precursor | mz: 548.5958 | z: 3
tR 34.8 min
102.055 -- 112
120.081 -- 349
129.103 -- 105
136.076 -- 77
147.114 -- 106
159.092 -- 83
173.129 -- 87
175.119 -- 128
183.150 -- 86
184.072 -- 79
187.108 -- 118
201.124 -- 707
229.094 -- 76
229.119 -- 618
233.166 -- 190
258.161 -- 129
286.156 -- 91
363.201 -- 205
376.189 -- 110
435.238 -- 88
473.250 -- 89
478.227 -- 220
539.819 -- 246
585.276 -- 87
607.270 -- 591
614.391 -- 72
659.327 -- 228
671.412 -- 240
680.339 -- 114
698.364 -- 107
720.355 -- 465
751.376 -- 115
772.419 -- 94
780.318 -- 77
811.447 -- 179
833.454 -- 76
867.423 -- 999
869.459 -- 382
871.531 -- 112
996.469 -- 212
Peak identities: y1 (147.11), y7 (780.32), b6 (680.34), b7 (751.38), b7++ (376.19), y1-H2O (129.10), y2-NH3 (187.11), imm E (102.06)
Peptide: HQETLAAIESMDNGK [very likely, 90%]
Mods: none | Elemental formula: C67H110N20O26S | Calculated monoisotopic mass: 1642.7621 Da | Share of listed intensity explained: 10% | Bonds covered: 4 of 14 | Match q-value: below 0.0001 | From protein: Aldehyde dehydrogenase 5, mitochondrial (ALD5, P40047) | Species: Saccharomyces cerevisiae | Precursor neutral mass: 1642.766 Da

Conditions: Species of origin: Saccharomyces cerevisiae. Sample conditions: material: mitochondria; genotype: fmp40 deletion; method: Orbitrap Exploris 480, DDA positive mode. Proteolytic enzyme: trypsin. The technique used to fragment the peptides was HCD.